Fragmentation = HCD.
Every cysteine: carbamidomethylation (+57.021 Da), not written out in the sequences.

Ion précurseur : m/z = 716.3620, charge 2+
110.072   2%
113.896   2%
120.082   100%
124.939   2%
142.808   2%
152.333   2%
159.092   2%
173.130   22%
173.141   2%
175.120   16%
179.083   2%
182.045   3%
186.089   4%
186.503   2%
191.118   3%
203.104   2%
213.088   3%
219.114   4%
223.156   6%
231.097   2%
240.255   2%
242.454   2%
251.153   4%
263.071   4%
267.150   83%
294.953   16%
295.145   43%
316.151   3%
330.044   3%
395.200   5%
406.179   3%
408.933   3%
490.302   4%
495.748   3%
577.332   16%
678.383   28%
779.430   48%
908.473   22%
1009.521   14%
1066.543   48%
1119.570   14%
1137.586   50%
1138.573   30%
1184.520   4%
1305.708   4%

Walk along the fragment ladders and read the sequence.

Precursor at m/z 716.3620 and 2+, hence neutral mass 1430.709 Da.

y series, read from the C-terminus, starting from water plus a proton (19.018):
y1 175.120: +156.102 = R
y 490.302: +315.182 = an unresolved gap
y 577.332: +87.030 = S
y 678.383: +101.051 = T
y 779.430: +101.047 = T
y 908.473: +129.043 = E
y 1009.521: +101.048 = T
y 1066.543: +57.022 = G
y 1137.586: +71.043 = A
From the last y ion to the whole peptide (MH+): 294.13 = perhaps F + F

Combined: <gap 294.13>AGTETTS<gap 315.182>R. These steps give only the mass of each gap.

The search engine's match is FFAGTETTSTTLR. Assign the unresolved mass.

- FF: calculated 294.137, observed 294.13
- TTL: calculated 315.179, observed 315.182
Whole peptide: calculated 1430.704 Da, measured 1430.709.

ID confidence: 0.99
Matched peaks: 120.08 [immonium F], 267.15 [a2], 1137.59 [y11], 779.43 [y7], 1066.54 [y10], 295.15 [b2], 678.38 [y6], 908.47 [y8], 577.33 [y5], 175.12 [y1], 1009.52 [y9], 1119.57 [y11-H2O], 219.11 [int(FA)], 490.30 [y4], 191.12 [int(FA-CO)], 213.09 [int(TE-H2O)], 231.10 [int(TE)], 203.10 [int(TT)]